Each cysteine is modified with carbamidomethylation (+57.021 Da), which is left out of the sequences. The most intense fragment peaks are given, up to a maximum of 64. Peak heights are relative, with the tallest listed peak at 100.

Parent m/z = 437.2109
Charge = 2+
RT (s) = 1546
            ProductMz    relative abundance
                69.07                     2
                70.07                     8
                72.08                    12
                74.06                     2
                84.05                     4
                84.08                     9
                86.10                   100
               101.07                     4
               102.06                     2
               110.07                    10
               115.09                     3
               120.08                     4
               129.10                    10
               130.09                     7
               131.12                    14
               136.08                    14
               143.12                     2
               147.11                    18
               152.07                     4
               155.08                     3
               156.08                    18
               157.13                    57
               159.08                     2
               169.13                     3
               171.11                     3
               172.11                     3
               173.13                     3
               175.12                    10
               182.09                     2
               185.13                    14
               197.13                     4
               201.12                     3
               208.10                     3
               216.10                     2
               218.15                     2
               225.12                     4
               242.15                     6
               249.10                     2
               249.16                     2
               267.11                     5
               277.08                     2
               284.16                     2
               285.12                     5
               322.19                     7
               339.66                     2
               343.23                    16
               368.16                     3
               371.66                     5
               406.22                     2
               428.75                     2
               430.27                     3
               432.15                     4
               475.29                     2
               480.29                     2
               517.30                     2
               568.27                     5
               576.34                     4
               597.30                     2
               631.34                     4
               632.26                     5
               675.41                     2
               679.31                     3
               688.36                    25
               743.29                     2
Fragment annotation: 156.08 y1, 285.12 y2, 432.15 y3, 632.26 y5, 242.15 b2, 267.11 y2-H2O, 368.16 y3-CH4SO, 568.27 y5-CH4SO, 371.66 y6-H2O++, 225.12 b2-NH3, 84.05 imm(E-H2O), 86.10 imm(L/I), 101.07 imm(Q), 102.06 imm(E), 110.07 imm(H)
Best candidate: IQSLM(+15.99)EH
Confidence in the match: possible, 50%
Observed mass: 872.407 Da

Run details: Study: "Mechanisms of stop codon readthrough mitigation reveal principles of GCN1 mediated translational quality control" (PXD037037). Species listed for the study: Caenorhabditis elegans and Homo sapiens. The protease used was trypsin. The mass spectrometer used was Q Exactive HF, with HCD as the fragmentation method.